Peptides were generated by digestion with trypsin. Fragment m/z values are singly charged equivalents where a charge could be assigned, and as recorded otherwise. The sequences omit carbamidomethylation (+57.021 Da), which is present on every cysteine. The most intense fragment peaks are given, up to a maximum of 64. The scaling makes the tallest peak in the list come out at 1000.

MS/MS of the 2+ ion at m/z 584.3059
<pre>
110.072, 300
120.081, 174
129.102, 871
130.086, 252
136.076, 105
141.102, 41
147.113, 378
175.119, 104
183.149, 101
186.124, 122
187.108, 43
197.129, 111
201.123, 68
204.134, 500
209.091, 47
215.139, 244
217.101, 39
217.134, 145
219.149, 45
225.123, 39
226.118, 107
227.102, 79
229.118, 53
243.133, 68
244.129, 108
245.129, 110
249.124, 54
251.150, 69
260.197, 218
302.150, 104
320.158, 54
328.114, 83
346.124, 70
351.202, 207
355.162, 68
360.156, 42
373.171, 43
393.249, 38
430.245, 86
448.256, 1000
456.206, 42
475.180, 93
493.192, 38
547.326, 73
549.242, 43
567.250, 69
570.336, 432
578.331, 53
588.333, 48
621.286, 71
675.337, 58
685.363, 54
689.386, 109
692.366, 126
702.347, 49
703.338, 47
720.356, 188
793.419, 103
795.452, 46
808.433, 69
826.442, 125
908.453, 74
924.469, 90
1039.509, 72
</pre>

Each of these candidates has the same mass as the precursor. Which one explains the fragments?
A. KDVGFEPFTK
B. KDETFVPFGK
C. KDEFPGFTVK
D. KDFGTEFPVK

Answer: B
Matching the b and y ions to the spectrum gives 4 for A, 10 for B, 6 for C and 4 for D.

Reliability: confident
Ion assignments: 147.113: y1, 204.134: y2, 351.202: y3, 448.256: y4, 547.326: y5, 1039.509: y9, 244.129: b2, 373.171: b3, 621.286: b5, 720.356: b6, 129.102: y1-H2O, 130.086: y1-NH3, 186.124: y2-H2O, 187.108: y2-NH3, 430.245: y4-H2O, 226.118: b2-H2O, 227.102: b2-NH3, 355.162: b3-H2O, 456.206: b4-H2O, 702.347: b6-H2O, 197.129: internal VP, 217.134: internal PF-CO, 245.129: internal PF, 249.124: internal TF, 302.150: internal PFG, 328.114: internal DET-H2O, 346.124: internal DET, 493.192: internal DETF, 120.081: immonium F